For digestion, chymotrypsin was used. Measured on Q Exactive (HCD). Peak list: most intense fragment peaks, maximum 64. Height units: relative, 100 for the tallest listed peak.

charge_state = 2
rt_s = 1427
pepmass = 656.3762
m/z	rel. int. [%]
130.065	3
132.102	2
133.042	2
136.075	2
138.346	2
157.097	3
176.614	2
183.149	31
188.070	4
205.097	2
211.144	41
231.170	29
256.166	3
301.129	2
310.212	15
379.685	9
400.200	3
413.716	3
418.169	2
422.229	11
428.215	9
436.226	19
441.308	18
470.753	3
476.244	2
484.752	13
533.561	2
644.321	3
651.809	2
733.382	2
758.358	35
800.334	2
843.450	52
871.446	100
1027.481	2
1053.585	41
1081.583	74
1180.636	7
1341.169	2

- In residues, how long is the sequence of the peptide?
  Number of residues: 11.

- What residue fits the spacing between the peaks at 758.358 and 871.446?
  Peak-to-peak difference 113.088; matches leucine or isoleucine (L/I), residue mass 113.084.

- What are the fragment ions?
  {"y1": 132.102, "imm(C(cam))": 133.042, "int(IP-CO)": 183.149, "int(IP)": 211.144, "y2": 231.170, "int(PIV)": 310.212, "b6++": 379.685, "b7++": 436.226, "y4": 441.308, "b8-NH3++": 476.244, "b8++": 484.752, "b5": 644.321, "b6": 758.358, "a7": 843.450, "b7": 871.446, "a9": 1053.585, "b9": 1081.583}

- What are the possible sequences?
  VRVC[+57.0215]ENIPIVL
Confidence: 99%
Could also be: none